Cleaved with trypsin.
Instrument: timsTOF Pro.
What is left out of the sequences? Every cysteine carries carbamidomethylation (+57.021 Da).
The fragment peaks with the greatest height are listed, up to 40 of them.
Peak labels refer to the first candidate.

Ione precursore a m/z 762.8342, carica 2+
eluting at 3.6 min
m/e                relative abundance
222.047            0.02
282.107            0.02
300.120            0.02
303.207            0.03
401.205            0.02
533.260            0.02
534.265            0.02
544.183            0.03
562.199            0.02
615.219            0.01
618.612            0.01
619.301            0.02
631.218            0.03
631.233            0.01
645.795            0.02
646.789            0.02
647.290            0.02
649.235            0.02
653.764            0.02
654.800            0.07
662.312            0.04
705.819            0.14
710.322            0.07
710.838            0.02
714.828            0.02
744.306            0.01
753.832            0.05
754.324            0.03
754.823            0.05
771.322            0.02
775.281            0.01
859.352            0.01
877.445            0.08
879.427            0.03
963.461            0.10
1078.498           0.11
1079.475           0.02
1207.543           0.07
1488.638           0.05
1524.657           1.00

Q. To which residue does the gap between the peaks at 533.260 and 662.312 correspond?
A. gap=129.052; residue=glutamate (E); residue mass=129.043

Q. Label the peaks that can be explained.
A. y4 (533.26) | y5 (662.31) | y8 (963.46) | y9 (1078.50) | y10 (1207.54) | y11(2+) (654.80) | b5 (562.20) | b6 (649.24) | y11-H2O(2+) (645.80) | b3-H2O (300.12) | b5-H2O (544.18) | b6-H2O (631.22) | b7-H2O (744.31) | precursor-H2O(2+) (753.83) | precursor-NH3(2+) (754.32) | precursor (1524.66) | precursor-NH3(2+) iso1 (754.82)

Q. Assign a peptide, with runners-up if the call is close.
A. DTTEDSITEDDKR [99%]

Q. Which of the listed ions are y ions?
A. y4, y5, y8, y9, y10 and y11.

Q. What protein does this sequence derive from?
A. Overexpressed in colon carcinoma 1 protein homolog (P0C913), residues 23 to 35 (shared; other genes: 1).

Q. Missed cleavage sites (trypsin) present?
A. The sequence shows 1: after K12.

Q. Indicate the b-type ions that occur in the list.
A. b5 and b6.